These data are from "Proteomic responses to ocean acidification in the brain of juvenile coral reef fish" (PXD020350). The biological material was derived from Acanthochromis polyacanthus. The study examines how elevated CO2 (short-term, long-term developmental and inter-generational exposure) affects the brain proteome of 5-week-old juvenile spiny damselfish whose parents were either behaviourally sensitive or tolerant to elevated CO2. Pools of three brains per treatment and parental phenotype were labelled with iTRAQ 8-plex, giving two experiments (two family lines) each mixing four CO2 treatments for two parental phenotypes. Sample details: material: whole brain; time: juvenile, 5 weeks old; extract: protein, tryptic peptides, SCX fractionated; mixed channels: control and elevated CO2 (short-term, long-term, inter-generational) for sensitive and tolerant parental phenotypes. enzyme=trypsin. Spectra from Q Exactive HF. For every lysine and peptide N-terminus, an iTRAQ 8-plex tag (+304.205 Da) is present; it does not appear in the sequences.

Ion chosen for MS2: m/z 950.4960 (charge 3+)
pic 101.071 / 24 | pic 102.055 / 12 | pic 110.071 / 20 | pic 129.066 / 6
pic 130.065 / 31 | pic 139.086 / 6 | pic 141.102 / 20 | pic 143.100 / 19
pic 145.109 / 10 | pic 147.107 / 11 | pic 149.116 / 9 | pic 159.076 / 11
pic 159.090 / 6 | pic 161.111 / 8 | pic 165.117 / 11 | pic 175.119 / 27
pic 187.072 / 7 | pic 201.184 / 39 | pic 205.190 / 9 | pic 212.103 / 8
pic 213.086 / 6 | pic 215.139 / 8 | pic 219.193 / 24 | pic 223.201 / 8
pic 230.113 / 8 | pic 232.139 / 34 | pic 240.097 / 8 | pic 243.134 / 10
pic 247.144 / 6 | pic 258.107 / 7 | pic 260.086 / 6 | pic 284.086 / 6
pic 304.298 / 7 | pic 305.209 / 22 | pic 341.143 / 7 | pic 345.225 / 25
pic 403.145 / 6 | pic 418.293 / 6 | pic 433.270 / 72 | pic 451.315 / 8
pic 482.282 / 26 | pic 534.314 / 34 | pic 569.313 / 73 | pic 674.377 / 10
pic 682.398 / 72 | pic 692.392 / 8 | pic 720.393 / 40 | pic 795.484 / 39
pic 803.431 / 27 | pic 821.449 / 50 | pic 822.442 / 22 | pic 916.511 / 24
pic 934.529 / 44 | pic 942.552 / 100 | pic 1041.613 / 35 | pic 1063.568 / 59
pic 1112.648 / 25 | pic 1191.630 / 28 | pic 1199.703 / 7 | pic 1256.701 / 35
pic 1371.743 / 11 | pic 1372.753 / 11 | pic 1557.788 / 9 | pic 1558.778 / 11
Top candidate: QTWTLEQTGEDGSAVFLLSHLGR (high, 99%)
Calculated monoisotopic mass: 2848.4662 Da | Error: -0.0 ppm | Source protein: Fascin (A0A3Q1GQQ5) | Taxon: Acanthochromis polyacanthus | Observed mass: 2848.466 Da
Assignments: 175.119 y(1) | 232.139 y(2) | 345.225 y(3) | 482.282 y(4) | 569.313 y(5) | 682.398 y(6) | 795.484 y(7) | 942.552 y(8) | 1041.613 y(9) | 1112.648 y(10) | 1199.703 y(11) | 1256.701 y(12) | 1371.743 y(13) | 1557.788 y(15) | 433.270 b(1) | 534.314 b(2) | 720.393 b(3) | 821.449 b(4) | 934.529 b(5) | 1063.568 b(6) | 1191.630 b(7) | 803.431 b(4)-H2O | 916.511 b(5)-H2O | 692.392 a(3) | 159.076 int TG | 187.072 int GE | 212.103 int QT-H2O | 215.139 int TL | 230.113 int QT | 240.097 int EQ-H2O | 243.134 int LE | 247.144 int VF | 258.107 int EQ | 260.086 int DGS | 403.145 int TGED | 101.071 imm. Q | 102.055 imm. E | 110.071 imm. H | 159.090 imm. W | 305.209 intact tag | 1372.753 y(13) 13C